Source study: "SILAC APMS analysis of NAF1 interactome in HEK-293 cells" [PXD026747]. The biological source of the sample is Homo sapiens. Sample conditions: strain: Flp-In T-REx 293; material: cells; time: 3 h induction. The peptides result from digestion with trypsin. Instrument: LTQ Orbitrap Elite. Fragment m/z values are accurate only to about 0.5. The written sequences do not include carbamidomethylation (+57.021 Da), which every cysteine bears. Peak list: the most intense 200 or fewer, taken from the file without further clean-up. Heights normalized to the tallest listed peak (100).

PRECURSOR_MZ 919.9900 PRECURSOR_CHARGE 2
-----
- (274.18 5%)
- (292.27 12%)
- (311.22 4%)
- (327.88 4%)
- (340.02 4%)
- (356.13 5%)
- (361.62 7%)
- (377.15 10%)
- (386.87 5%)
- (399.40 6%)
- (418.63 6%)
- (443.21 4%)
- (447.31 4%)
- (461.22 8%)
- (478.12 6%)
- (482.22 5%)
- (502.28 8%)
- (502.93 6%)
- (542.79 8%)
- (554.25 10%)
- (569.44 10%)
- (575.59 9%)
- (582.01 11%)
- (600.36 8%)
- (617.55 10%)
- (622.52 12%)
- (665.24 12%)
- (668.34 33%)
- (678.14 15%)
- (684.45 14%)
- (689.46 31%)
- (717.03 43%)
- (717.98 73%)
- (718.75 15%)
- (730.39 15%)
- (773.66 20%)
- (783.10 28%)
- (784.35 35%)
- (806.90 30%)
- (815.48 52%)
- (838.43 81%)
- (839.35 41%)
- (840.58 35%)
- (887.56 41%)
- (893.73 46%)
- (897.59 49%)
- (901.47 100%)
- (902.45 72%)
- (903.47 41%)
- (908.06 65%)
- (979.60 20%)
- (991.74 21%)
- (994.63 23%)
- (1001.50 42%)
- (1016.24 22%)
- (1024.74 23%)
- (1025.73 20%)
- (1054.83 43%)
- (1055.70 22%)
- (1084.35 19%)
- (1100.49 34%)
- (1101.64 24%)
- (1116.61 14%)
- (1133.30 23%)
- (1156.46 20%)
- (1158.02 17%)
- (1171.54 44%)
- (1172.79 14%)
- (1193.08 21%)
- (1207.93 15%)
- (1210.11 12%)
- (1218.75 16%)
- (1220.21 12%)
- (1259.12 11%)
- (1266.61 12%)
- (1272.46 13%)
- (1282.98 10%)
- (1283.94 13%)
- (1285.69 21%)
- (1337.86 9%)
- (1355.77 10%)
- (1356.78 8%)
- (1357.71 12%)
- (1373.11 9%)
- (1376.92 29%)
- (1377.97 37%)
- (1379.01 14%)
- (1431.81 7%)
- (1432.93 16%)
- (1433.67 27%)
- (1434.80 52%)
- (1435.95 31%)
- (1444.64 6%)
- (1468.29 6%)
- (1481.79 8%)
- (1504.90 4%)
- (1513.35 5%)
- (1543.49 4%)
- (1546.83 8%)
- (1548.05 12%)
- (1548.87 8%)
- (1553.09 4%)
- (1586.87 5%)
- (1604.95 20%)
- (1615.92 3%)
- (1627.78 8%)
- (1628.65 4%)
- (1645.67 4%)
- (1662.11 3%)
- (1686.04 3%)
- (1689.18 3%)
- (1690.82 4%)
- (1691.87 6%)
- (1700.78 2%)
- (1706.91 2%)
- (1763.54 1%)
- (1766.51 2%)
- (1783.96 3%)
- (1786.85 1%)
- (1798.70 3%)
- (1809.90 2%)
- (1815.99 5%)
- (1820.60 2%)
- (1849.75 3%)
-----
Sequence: IIQQAGQVWFPDSAFK(+4)
Match probability: 75%
Measured neutral mass: 1837.965 Da
Annotated peaks: b5 at 554.25 | y6 at 668.34 | y14++ at 806.90 | y7 at 815.48 | b8 at 838.43 | b8 isotope at 839.35 | y8 at 1001.50 | y9 at 1100.49 | y9 isotope at 1101.64 | b10 at 1171.54 | y11 at 1285.69